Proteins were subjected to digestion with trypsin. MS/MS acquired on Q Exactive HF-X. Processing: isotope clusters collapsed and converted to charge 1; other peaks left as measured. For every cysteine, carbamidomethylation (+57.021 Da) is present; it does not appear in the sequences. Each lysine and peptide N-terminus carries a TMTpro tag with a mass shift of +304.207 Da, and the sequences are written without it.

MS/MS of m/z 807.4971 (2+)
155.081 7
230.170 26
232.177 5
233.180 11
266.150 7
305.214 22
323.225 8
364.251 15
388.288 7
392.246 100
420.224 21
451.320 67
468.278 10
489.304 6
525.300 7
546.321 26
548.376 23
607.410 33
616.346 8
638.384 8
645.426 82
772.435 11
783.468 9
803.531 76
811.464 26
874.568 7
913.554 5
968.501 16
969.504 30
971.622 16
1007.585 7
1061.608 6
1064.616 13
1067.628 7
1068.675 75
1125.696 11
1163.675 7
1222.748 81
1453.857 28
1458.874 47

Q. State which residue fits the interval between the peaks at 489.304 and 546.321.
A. They sit 57.017 apart, and that matches glycine (G) (residue mass 57.021).

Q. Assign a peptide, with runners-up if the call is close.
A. SPGPPAPVGVK 0.99

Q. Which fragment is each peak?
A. y1+ (451.320); y3+ (607.410); y5+ (803.531); y6+ (874.568); y7+ (971.622); y8+ (1068.675); y9+ (1125.696); y10+ (1222.748); b1+ (392.246); b2+ (489.304); b3+ (546.321); b6+ (811.464); b8+ (1007.585); b10+ (1163.675); a1+ (364.251); a6+ (783.468); int PG (155.081); int PPA (266.150); int PGPPA (420.224); cleaved tag (305.214)

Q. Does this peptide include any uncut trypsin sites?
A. Missed cleavages: none.